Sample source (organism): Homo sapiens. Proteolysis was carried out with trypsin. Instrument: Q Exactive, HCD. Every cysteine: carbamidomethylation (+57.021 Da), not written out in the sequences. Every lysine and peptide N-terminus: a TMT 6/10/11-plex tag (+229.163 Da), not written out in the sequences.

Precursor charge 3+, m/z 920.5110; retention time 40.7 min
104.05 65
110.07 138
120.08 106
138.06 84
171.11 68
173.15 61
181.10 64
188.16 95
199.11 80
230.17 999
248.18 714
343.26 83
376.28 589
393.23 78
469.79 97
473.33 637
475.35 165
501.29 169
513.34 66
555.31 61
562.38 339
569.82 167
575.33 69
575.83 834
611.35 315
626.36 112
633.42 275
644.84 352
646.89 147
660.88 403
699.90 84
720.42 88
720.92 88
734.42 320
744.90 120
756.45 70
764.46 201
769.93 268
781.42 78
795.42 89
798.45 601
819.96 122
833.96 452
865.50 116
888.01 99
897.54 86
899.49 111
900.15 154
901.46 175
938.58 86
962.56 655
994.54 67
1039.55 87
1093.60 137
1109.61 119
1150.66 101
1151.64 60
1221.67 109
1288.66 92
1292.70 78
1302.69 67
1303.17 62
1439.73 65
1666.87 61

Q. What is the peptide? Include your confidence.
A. YSTKPDAVFAGAMPTMASVK
Chance of being right: 99%

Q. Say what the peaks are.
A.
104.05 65 imm(M)
110.07 138 none
120.08 106 imm(F)
138.06 84 none
171.11 68 AV internal
173.15 61 none
181.10 64 PT-H2O internal
188.16 95 none
199.11 80 PT internal
230.17 999 intact tag
248.18 714 none
343.26 83 none
376.28 589 y1
393.23 78 b1
469.79 97 b4++
473.33 637 none
475.35 165 y2
501.29 169 none
513.34 66 none
555.31 61 none
562.38 339 y3
569.82 167 none
575.33 69 none
575.83 834 b6++
611.35 315 b7++
626.36 112 none
633.42 275 y4
644.84 352 none
646.89 147 none
660.88 403 b8++
699.90 84 none
720.42 88 none
720.92 88 none
734.42 320 b9++
744.90 120 none
756.45 70 none
764.46 201 y5
769.93 268 b10++
781.42 78 none
795.42 89 none
798.45 601 b11++
819.96 122 none
833.96 452 b12++
865.50 116 y6
888.01 99 none
897.54 86 none
899.49 111 b13++
900.15 154 none
901.46 175 none
938.58 86 b4
962.56 655 y7
994.54 67 none
1039.55 87 none
1093.60 137 y8
1109.61 119 none
1150.66 101 b6
1151.64 60 none
1221.67 109 none
1288.66 92 none
1292.70 78 y11
1302.69 67 none
1303.17 62 none
1439.73 65 none
1666.87 61 none

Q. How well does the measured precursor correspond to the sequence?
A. The calculated m/z comes out at 920.5075, for an error of +3.8 ppm.

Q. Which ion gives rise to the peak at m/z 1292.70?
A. For m/z 1292.70, the assignment is y11: the last 11 residues (AGAMPTMASVK), charge 1+.